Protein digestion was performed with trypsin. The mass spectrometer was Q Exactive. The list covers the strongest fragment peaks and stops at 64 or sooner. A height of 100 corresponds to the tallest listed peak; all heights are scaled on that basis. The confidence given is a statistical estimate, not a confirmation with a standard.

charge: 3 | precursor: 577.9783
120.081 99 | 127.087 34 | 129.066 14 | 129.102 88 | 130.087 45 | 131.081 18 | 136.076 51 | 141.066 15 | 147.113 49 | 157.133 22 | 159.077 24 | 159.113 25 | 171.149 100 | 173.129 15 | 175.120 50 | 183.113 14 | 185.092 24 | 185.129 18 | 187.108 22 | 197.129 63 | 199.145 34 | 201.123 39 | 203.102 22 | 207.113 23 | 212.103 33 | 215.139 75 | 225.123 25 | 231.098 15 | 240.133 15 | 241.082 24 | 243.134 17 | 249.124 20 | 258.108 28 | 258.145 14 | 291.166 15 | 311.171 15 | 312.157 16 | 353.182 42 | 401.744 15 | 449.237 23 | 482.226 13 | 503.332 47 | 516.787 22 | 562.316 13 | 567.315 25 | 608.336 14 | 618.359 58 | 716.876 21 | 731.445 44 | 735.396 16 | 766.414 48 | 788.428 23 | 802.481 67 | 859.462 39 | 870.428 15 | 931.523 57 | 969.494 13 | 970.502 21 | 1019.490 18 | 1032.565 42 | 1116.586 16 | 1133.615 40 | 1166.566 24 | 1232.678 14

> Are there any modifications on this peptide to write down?
No modifications to list.

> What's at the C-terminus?
That is arginine (R).

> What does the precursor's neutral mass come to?
Mass (neutral) 1730.913 Da, computed as (m/z − 1.00728) × 3.

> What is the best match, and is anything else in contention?
1) ELQEVTTEALDTVKR (99%)

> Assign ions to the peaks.
175.120 -> y1 | 503.332 -> y4 | 618.359 -> y5 | 731.445 -> y6 | 802.481 -> y7 | 401.744 -> y7²⁺ | 931.523 -> y8 | 1032.565 -> y9 | 516.787 -> y9²⁺ | 1133.615 -> y10 | 567.315 -> y10²⁺ | 1232.678 -> y11 | 243.134 -> b2 | 1116.586 -> y10-NH3 | 608.336 -> y11-NH3²⁺ | 225.123 -> b2-H2O | 353.182 -> b3-H2O | 482.226 -> b4-H2O | 215.139 -> a2